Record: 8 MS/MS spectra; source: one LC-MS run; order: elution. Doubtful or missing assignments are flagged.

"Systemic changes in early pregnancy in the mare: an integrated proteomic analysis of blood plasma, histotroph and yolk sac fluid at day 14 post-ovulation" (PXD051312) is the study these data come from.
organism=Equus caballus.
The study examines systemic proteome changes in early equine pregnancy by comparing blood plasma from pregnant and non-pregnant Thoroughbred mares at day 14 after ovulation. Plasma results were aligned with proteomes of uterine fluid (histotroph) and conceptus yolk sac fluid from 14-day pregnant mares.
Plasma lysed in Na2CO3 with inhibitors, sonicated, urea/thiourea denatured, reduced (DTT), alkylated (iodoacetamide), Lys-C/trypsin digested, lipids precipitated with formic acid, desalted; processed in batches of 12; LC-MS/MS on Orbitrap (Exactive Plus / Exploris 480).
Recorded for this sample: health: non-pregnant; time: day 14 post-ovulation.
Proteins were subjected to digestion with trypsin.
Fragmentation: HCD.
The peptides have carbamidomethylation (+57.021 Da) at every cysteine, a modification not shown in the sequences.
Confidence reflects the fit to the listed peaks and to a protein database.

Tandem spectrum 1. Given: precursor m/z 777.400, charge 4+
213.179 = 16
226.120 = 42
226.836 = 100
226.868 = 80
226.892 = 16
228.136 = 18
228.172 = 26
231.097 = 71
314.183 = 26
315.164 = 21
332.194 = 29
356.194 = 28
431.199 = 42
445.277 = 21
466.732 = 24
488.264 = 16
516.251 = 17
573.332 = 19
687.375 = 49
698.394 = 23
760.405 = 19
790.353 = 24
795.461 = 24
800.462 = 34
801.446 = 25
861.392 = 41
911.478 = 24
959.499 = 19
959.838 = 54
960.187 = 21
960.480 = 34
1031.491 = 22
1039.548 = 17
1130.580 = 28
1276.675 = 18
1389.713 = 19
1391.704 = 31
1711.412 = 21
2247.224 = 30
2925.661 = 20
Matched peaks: y3 = 332.194, y4 = 445.277, y5 = 573.332, y6 = 687.375, y7 = 800.462, y11 = 1276.675, y12 = 1391.704, y13^2+ = 760.405, b2 = 231.097, b17^2+ = 959.499, y3-H2O = 314.183, y3-NH3 = 315.164, y8-NH3 = 911.478, internal-QLN = 356.194, internal-PQTHYY = 790.353
Call: TEPQTHYYAVAVVKKN(deam)SNFQLNQLQGK (0.80)

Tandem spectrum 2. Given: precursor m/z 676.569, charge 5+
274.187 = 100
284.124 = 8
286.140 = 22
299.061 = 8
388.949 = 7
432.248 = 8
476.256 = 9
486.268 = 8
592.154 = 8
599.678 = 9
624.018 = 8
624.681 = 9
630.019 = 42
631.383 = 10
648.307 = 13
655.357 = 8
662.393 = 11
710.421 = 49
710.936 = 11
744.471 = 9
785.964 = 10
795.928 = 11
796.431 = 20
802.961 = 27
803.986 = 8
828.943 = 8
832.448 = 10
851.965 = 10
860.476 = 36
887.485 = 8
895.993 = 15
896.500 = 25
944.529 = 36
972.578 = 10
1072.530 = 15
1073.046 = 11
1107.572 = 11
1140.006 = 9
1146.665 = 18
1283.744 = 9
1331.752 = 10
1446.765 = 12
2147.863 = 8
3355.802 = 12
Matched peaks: y2 = 274.187, y4 = 486.268, y12^2+ = 710.421, y14^2+ = 802.961, y15^2+ = 860.476, y16^2+ = 895.993, y17^2+ = 944.529, y17^3+ = 630.019, b8 = 832.448, b10 = 1107.572, y15-NH3^2+ = 851.965, y16-NH3^2+ = 887.485, internal-PAN(deam) = 284.124, internal-VDA = 286.140, y16^2+ iso1 = 896.500
Call: TKTETITGFQVDAVPAN(deam)GQPPIQRTIKPDVR (0.90)
PTMs: deamidation on N17; Monoisotopic mass: 3377.7943 Da; Cleavages seen: 9 of 30; Protein: Fibronectin (FN1, Q28377); Protein positions: 1927-1957; Protein's organism: Equus caballus

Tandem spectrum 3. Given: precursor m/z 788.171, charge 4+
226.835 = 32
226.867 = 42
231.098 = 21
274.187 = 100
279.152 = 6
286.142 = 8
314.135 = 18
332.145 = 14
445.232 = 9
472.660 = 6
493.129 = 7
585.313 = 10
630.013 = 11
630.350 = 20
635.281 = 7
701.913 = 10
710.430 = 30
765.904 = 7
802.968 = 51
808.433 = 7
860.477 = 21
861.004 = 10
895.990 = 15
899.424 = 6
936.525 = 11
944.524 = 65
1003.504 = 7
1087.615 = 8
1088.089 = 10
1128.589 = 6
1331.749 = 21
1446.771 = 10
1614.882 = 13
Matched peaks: y2 = 274.187, y12^2+ = 710.430, y14^2+ = 802.968, y15^2+ = 860.477, y16^2+ = 895.990, y17^2+ = 944.524, y17^3+ = 630.013, b2 = 231.098, b3 = 332.145, b4 = 445.232, y12-NH3^2+ = 701.913, b3-H2O = 314.135, internal-VDA = 286.142, y17^3+ iso1 = 630.350
Call: TETITGFQVDAVPAN(deam)GQPPIQRTIKPDVR (0.90)
PTMs: deamidation on N15; Monoisotopic mass: 3148.6517 Da; Cleavages seen: 9 of 28; Protein: Fibronectin (FN1, Q28377); Protein positions: 1929-1957; Protein's organism: Equus caballus

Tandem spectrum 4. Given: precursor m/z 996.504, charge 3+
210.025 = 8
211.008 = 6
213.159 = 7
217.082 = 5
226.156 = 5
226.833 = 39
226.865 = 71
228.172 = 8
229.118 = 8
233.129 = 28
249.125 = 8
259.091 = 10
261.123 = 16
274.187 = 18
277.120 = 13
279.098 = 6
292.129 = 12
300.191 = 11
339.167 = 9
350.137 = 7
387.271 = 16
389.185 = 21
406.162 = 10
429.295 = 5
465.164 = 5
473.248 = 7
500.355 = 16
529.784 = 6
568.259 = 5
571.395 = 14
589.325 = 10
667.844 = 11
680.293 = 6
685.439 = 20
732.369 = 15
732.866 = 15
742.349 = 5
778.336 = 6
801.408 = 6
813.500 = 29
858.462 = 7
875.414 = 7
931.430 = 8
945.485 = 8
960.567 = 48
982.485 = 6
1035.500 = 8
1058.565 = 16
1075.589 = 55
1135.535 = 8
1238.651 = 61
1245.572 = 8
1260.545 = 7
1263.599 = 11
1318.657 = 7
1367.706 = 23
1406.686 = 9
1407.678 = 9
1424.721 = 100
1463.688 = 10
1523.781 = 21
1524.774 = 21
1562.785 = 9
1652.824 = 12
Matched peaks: y2 = 274.187, y3 = 387.271, y4 = 500.355, y5 = 571.395, y6 = 685.439, y7 = 813.500, y8 = 960.567, y9 = 1075.589, y10 = 1238.651, y11 = 1367.706, y12 = 1424.721, y13 = 1523.781, y14 = 1652.824, b3 = 300.191, b8 = 945.485, b8^2+ = 473.248, b9 = 1058.565, b9^2+ = 529.784, b11^2+ = 667.844, b12^2+ = 732.369, b13 = 1562.785, b24^2+ = 1406.686, y12-NH3 = 1407.678, b14-H2O^2+ = 801.408, internal-LV = 213.159, internal-VK = 228.172, internal-DL = 229.118, internal-FE-CO = 249.125, internal-EE = 259.091, internal-FE = 277.120, internal-YD = 279.098, internal-GEY = 350.137, internal-FEE = 406.162, internal-GEYD = 465.164, b12^2+ iso1 = 732.866, y13 iso1 = 1524.774
Call: SLVKKNCDLFEEVGEYDFQNALIVR via the M+1 peak (0.99)
PTMs: only the fixed ones; Monoisotopic mass: 2985.4906 Da; Cleavages seen: 17 of 24; Protein: Albumin (ALB, P35747); Protein positions: 409-433; Protein's organism: Equus caballus

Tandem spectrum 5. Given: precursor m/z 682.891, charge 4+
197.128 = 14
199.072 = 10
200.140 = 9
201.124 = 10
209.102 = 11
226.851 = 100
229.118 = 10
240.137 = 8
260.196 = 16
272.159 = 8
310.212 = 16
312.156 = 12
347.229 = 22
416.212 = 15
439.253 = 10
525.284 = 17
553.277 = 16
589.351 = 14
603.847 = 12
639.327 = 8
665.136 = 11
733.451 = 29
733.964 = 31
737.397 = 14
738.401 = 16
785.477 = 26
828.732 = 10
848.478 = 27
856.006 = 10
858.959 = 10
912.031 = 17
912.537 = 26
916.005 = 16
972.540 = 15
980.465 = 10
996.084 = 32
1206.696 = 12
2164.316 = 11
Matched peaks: y2 = 260.196, y3 = 347.229, y5 = 589.351, y7 = 785.477, y13^2+ = 733.451, y16^2+ = 912.031, y18^2+ = 996.084, y23^3+ = 848.478, b3 = 272.159, b7 = 737.397, b16^2+ = 858.959, internal-LPV = 310.212, internal-SEKA = 416.212, internal-PVLE = 439.253, b7 iso1 = 738.401, y16^2+ iso1 = 912.537
Call: ALSEKAHPALEDLRQGLLPVLESLK via the M+1 peak (0.90)
PTMs: none; Monoisotopic mass: 2726.5331 Da; Cleavages seen: 10 of 24; Protein: Apolipoprotein A-I (APOA1, A0A9L0RR06); Protein positions: 210-234; Protein's organism: Equus caballus

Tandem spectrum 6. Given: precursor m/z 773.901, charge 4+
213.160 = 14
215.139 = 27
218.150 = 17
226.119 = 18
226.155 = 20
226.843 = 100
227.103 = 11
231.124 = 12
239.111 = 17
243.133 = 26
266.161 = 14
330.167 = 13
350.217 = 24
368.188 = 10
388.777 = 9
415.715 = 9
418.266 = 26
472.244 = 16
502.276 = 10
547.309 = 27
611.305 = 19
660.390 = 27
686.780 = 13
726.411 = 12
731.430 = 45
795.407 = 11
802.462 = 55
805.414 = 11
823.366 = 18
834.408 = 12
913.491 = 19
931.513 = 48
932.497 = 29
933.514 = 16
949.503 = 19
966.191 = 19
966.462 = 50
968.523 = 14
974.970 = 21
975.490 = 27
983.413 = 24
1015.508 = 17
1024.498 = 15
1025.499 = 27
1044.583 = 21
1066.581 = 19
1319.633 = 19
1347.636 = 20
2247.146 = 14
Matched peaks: y2 = 218.150, y4 = 418.266, y5 = 547.309, y6 = 660.390, y7 = 731.430, y8 = 802.462, y9 = 931.513, y10 = 1044.583, y23^3+ = 795.407, b2 = 213.160, b3 = 350.217, b5 = 611.305, b7 = 823.366, b8 = 983.413, b12 = 1347.636, b18^2+ = 974.970, b19^2+ = 1024.498, y9-H2O = 913.491, b18-NH3^2+ = 966.462, b19-H2O^2+ = 1015.508, internal-LE-CO = 215.139, internal-LE = 243.133, internal-LES = 330.167
Call: IVHTCPDCPGPIKLSDASVLEAALESLAK via the M+1 peak (0.99)
PTMs: only the fixed ones; Monoisotopic mass: 3090.5730 Da; Cleavages seen: 16 of 28; Protein: Fetuin B (FETUB, F6RRV1); Protein positions: 151-179; Protein's organism: Equus caballus

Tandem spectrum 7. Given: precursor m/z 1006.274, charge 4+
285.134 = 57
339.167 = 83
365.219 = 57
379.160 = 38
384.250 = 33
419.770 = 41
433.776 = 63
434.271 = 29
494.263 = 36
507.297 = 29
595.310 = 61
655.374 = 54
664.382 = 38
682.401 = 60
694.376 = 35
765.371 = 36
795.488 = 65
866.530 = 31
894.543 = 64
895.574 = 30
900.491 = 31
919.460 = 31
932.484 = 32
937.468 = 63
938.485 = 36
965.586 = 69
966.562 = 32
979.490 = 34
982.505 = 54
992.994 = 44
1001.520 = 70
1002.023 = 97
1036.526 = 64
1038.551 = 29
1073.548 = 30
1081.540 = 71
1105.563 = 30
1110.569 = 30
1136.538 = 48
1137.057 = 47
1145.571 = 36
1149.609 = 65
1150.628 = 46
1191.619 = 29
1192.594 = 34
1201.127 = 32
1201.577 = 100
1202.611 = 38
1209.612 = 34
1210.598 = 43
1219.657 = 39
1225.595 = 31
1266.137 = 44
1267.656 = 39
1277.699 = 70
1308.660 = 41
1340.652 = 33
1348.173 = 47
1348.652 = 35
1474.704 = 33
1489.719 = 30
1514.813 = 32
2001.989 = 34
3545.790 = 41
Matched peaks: y3 = 365.219, y4 = 494.263, y5 = 595.310, y6 = 694.376, y8 = 937.468, y9 = 1036.526, y10 = 1149.609, y11 = 1277.699, y17 = 2001.989, y17^2+ = 1001.520, y18^2+ = 1081.540, y19^2+ = 1145.571, y20^2+ = 1209.612, y21^2+ = 1266.137, b2 = 285.134, b6 = 682.401, b7 = 795.488, b8 = 894.543, b9 = 965.586, b12^2+ = 664.382, y8-H2O = 919.460, y17-NH3^2+ = 992.994, y19-H2O^2+ = 1136.538, y19-NH3^2+ = 1137.057, b12-H2O^2+ = 655.374, b17-NH3^2+ = 1002.023, internal-SQY = 379.160
Call: HFKGLVLVAFSQYLQQCPFEDHVKLVNEVTEFAK via the M+1 peak (0.99)
PTMs: only the fixed ones; Monoisotopic mass: 4020.0608 Da; Cleavages seen: 19 of 33; Protein: Albumin (ALB, P35747); Protein positions: 42-75; Protein's organism: Equus caballus

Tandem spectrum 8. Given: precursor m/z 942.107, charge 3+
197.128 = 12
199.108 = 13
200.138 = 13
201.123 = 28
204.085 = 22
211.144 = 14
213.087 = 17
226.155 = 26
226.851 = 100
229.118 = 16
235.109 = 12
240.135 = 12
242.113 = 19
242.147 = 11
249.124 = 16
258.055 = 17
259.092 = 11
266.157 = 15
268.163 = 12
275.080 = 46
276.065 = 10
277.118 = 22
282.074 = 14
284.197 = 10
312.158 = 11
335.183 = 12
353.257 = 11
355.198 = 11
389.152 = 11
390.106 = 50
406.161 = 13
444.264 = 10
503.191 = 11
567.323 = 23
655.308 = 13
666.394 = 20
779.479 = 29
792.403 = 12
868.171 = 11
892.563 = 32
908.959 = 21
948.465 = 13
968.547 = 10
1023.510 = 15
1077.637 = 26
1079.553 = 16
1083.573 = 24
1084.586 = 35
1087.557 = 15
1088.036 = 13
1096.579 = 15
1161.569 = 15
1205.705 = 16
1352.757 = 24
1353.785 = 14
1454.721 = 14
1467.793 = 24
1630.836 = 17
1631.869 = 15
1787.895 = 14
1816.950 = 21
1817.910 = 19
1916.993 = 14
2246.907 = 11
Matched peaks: none made
Call: no peptide assigned